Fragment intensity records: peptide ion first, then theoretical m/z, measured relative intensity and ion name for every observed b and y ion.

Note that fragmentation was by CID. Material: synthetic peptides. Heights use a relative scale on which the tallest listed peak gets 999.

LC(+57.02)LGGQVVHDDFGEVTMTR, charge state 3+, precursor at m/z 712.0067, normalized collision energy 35
274.122(70) [b2]
387.206(30) [b3]
407.207(20) [y3]
508.255(50) [y4]
597.782(10) [b11++]
607.323(50) [y5]
654.288(40) [y11++]
671.316(30) [b12++]
699.827(20) [b13++]
703.822(20) [y12++]
736.366(10) [y6]
753.356(20) [y13++]
764.348(60) [b14++]
793.387(50) [y7]
813.883(40) [b15++]
817.386(10) [y14++]
845.896(80) [y15++]
864.406(20) [b16++]
874.407(519) [y16++]
930.949(999) [y17++]
940.456(20) [y8]
1010.964(50) [y18++]
1170.510(10) [y10]
1307.568(10) [y11]

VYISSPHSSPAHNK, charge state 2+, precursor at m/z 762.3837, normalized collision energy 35
261.156(50) [y2]
263.139(140) [b2]
376.223(60) [b3]
398.215(60) [y3]
463.255(50) [b4]
469.252(20) [y4]
487.744(140) [y9++]
531.260(90) [y10++]
550.287(40) [b5]
566.305(310) [y5]
574.776(240) [y11++]
631.318(400) [y12++]
632.309(80) [b12++]
653.337(200) [y6]
689.331(250) [b13++]
712.849(150) [y13++]
740.369(300) [y7]
784.399(80) [b7]
871.431(50) [b8]
877.427(100) [y8]
958.463(170) [b9]
974.480(999) [y9]
1055.516(20) [b10]
1061.512(280) [y10]
1126.553(130) [b11]
1148.544(280) [y11]
1261.628(110) [y12]
1263.612(130) [b12]
1377.655(20) [b13]

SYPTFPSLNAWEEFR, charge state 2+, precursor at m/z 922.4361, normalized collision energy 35
580.273(20) [y4]
596.271(50) [b5]
698.338(30) [y11++]
766.352(20) [y5]
797.388(999) [y13++]
837.389(20) [y6]
893.440(20) [b8]
951.432(20) [y7]
1248.601(370) [y10]
1395.669(20) [y11]

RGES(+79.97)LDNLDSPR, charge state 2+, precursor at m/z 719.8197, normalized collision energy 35
214.130(10) [b2]
272.172(100) [y2]
343.172(70) [b3]
351.182(20) [y6++]
359.204(739) [y3]
369.645(20) [b6++]
408.696(20) [y7++]
426.666(30) [b7++]
465.238(20) [y8++]
474.231(110) [y4]
483.208(20) [b8++]
510.171(40) [b4]
540.721(60) [b9++]
584.238(50) [b10++]
587.315(110) [y5]
613.258(30) [y10++]
623.255(50) [b5]
632.764(50) [b11++]
641.769(40) [y11++]
701.358(999) [y6]
738.282(220) [b6]
816.385(110) [y7]
852.325(20) [b7]
929.469(230) [y8]
965.409(60) [b8]
1080.436(450) [b9]
1096.467(80) [y9]
1167.468(40) [b10]
1225.510(10) [y10]

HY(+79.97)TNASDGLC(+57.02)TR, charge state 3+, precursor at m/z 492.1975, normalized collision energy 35
175.119(100) [y1]
191.052(10) [b2++]
218.602(70) [y3++]
241.575(10) [b3++]
275.144(50) [y4++]
276.167(160) [y2]
298.597(30) [b4++]
303.655(100) [y5++]
334.115(430) [b5++]
361.169(250) [y6++]
377.631(390) [b6++]
381.096(100) [b2]
404.685(160) [y7++]
435.145(330) [b7++]
436.197(999) [y3]
440.203(100) [y8++]
463.656(270) [b8++]
482.144(30) [b3]
497.225(140) [y9++]
520.198(420) [b9++]
549.281(120) [y4]
596.186(170) [b4]
600.213(160) [b10++]
606.303(340) [y5]
650.737(140) [b11++]
667.224(270) [b5]
669.263(60) [y11++]
721.330(320) [y6]
754.256(100) [b6]
808.362(50) [y7]
869.283(60) [b7]
926.304(100) [b8]

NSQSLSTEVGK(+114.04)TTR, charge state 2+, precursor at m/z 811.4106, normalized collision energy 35
276.167(40) [y2]
330.141(70) [b3]
377.214(250) [y3]
417.173(80) [b4]
503.270(10) [y8++]
530.257(70) [b5]
546.786(30) [y9++]
617.289(50) [b6]
619.352(200) [y4]
646.844(40) [y11++]
676.374(999) [y5]
710.873(110) [y12++]
718.337(20) [b7]
754.389(420) [y13++]
775.442(559) [y6]
847.379(60) [b8]
904.485(320) [y7]
946.448(120) [b9]
1003.469(30) [b10]
1005.532(460) [y8]
1092.564(999) [y9]
1205.648(200) [y10]
1245.607(160) [b11]
1292.680(310) [y11]
1346.655(40) [b12]
1420.739(10) [y12]
1447.702(40) [b13]

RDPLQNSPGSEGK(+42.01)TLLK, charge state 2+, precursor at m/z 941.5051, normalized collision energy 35
272.135(120) [b2]
369.188(20) [b3]
373.281(70) [y3]
454.733(120) [b8++]
474.329(130) [y4]
482.272(110) [b4]
483.244(30) [b9++]
487.779(20) [y9++]
526.760(70) [b10++]
536.306(40) [y10++]
579.822(50) [y11++]
610.331(270) [b5]
636.843(20) [y12++]
644.434(30) [y5]
701.456(320) [y6]
704.844(90) [b13++]
724.374(270) [b6]
755.368(300) [b14++]
757.415(10) [y14++]
805.941(50) [y15++]
811.406(999) [b7]
830.498(50) [y7]
868.452(390) [b16++]
908.458(250) [b8]
917.530(50) [y8]
965.480(220) [b9]
974.552(70) [y9]
1052.512(70) [b10]
1071.604(450) [y10]
1158.636(190) [y11]
1181.555(579) [b11]
1238.576(160) [b12]
1272.679(120) [y12]
1400.738(30) [y13]
1408.682(330) [b13]
1509.729(160) [b14]
1513.822(20) [y14]
1610.875(729) [y15]
1622.813(380) [b15]
1725.902(10) [y16]
1735.897(300) [b16]

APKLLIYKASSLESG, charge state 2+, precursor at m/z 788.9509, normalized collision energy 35
292.114(40) [y3]
389.701(10) [y8++]
400.257(10) [b7++]
405.198(30) [y4]
410.276(80) [b4]
471.232(20) [y9++]
492.230(50) [y5]
499.823(20) [b9++]
523.360(250) [b5]
527.774(20) [y10++]
543.340(50) [b10++]
579.262(80) [y6]
584.316(30) [y11++]
586.856(50) [b11++]
636.444(619) [b6]
640.858(20) [y12++]
643.398(220) [b12++]
650.299(240) [y7]
704.906(20) [y13++]
707.919(939) [b13++]
751.435(470) [b14++]
753.432(110) [y14++]
778.394(150) [y8]
799.508(270) [b7]
927.603(220) [b8]
941.457(999) [y9]
998.640(160) [b9]
1054.542(729) [y10]
1085.672(210) [b10]
1167.626(360) [y11]
1172.704(90) [b11]
1280.710(50) [y12]
1285.788(130) [b12]
1414.830(20) [b13]

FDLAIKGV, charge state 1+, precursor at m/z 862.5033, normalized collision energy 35
263.103(30) [b2]
303.203(330) [y3]
376.187(380) [b3]
416.287(150) [y4]
447.224(769) [b4]
487.324(70) [y5]
560.308(999) [b5]
600.408(430) [y6]
688.403(150) [b6]
715.435(10) [y7]
745.424(599) [b7]

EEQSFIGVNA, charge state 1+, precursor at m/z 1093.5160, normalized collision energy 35
387.151(60) [b3]
473.272(80) [y5]
474.183(40) [b4]
620.340(50) [y6]
621.251(60) [b5]
707.372(60) [y7]
734.336(360) [b6]
791.357(120) [b7]
835.431(40) [y8]
890.425(999) [b8]
1004.468(270) [b9]

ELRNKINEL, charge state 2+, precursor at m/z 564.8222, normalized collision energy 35
243.134(166) [b2]
261.145(19) [y2]
375.187(92) [y3]
377.732(37) [b6++]
399.235(74) [b3]
434.754(204) [b7++]
443.759(92) [y7++]
488.271(55) [y4]
499.275(481) [b8++]
500.301(999) [y8++]
513.278(55) [b4]
641.373(240) [b5]
730.409(37) [y6]
754.457(444) [b6]
868.500(166) [b7]
886.510(19) [y7]